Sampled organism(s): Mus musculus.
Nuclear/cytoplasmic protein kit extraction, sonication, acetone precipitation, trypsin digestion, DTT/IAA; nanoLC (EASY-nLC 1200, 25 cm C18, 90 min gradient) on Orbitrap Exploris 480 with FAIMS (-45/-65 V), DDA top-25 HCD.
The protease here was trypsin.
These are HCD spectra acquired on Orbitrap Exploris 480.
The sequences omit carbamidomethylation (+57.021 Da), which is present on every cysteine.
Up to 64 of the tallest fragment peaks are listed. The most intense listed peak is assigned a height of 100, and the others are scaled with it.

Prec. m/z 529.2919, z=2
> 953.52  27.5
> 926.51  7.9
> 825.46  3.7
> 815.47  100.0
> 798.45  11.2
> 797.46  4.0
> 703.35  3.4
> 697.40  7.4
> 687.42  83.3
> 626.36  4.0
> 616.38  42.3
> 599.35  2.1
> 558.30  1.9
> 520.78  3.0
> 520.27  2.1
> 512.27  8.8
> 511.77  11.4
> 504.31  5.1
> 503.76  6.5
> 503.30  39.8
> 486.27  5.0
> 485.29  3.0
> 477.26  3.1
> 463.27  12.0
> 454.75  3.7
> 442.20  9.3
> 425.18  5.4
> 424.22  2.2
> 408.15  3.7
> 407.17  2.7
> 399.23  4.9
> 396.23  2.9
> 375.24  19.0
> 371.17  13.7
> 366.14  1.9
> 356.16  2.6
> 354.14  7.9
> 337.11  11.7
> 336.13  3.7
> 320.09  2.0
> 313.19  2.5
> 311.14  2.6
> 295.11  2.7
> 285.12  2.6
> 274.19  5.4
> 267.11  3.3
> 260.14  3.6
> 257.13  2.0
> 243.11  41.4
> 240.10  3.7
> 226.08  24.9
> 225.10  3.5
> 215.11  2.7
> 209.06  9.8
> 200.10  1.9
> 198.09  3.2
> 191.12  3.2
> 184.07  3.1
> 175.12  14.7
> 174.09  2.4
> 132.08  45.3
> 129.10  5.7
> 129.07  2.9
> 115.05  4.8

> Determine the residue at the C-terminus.
Arginine, i.e. R.

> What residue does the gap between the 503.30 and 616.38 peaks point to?
The spacing comes out at 113.08. That corresponds to leucine or isoleucine (L/I), residue mass 113.08.

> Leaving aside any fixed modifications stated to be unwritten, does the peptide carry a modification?
The answer is no.

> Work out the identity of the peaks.
y1 = 175.12, QA internal = 200.10, a2 = 215.11, b2-H2O = 225.10, b2-NH3 = 226.08, b2 = 243.11, QQ internal = 257.13, y2 = 274.19, QAI internal = 313.19, b3-NH3 = 354.14, b3 = 371.17, y3 = 375.24, y7-H2O++ = 399.23, b4-NH3 = 425.18, b4 = 442.20, y8-H2O++ = 463.27, y4-H2O = 485.29, y4-NH3 = 486.27, y4 = 503.30, p-NH3++ = 520.78, y5-NH3 = 599.35, y5 = 616.38, y6 = 687.42, y7-H2O = 797.46, y7-NH3 = 798.45, y7 = 815.47, y8-NH3 = 926.51

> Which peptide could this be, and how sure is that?
NQQAIQTVR - secure, 99%

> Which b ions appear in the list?
b2, b3 and b4.

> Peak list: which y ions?
y1, y2, y3, y4, y5, y6 and y7.

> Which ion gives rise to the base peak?
The peak at m/z 815.47 is the ion y7, which here means the last 7 residues (QAIQTVR), charge 1+.

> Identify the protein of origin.
Pleckstrin homology-like domain family A member 3 (Phlda3, Q9WV95), residues 105 to 113.